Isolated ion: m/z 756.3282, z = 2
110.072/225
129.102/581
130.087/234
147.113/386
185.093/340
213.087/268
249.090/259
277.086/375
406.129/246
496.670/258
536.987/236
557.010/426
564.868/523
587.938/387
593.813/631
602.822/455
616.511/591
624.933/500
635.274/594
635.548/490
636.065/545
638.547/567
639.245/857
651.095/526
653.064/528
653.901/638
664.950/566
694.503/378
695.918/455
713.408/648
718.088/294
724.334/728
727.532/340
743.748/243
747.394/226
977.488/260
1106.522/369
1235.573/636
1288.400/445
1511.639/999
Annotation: 147.11 (y1+ +K); 747.39 (y6+); 977.49 (y8+ +TE); 1106.52 (y9+ +E); 1235.57 (y10+ +E); 277.09 (b2+ +M(ox)E); 406.13 (b3+ +E); 129.10 (y1-H2O+); 130.09 (y1-NH3+); 213.09 (b2-CH4SO+); 249.09 (a2+); 724.33 (p-CH4SO++)
Proposed peptide: M(ox)EEETEVRESEK [good, 90%]
Formula: C59H98N16O28S
Monoisotopic mass: 1510.6457 Da
Mass error: -2.6 ppm
Explained intensity: 25%
Bonds covered: 5 of 11
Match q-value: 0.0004
Source protein: Pinin (PNN, Q9H307)
Position in protein: 366-377
Protein's organism: Homo sapiens
Stretches of unproven order: M1-E2, T5-E6, V7-E11

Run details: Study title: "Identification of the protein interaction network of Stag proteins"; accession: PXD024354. Source species: Homo sapiens. The study maps chromatin-bound STAG1 (SA1) interaction partners in HCT116 cells with and without acute auxin-induced RAD21 (cohesin) degradation. SA1 immunoprecipitations from untreated, auxin-treated, control siRNA and SA1 siRNA cells, plus IgG mock pulldowns, were compared by label-free quantification in three biological replicates. Sample details: strain: HCT116 RAD21-mAID-mClover OsTIR1; material: chromatin-bound protein immunoprecipitate. The peptides come from proteins digested with trypsin. What were the spectra measured on? Q Exactive. Processing: isotope clusters collapsed and converted to charge 1; other peaks left as measured.